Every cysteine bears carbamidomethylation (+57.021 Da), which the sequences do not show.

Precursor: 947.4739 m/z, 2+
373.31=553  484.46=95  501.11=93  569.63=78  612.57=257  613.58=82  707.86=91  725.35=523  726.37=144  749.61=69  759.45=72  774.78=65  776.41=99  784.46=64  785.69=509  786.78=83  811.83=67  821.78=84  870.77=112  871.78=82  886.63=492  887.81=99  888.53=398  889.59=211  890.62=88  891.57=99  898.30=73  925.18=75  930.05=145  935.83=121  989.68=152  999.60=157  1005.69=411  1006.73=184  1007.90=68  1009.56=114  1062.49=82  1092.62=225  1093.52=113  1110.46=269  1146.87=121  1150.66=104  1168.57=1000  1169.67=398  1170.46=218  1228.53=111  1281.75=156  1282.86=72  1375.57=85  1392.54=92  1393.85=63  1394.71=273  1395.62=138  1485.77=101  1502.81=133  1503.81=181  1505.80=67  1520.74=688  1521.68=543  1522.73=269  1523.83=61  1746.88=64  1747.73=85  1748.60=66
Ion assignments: none made
Peptide call: none found
Observed mass: 1892.933 Da

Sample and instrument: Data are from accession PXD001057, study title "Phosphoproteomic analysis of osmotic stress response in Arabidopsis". The sample was taken from Arabidopsis thaliana. Instrument = LTQ Orbitrap. Fragment masses are of low resolution, good to about 0.5 m/z.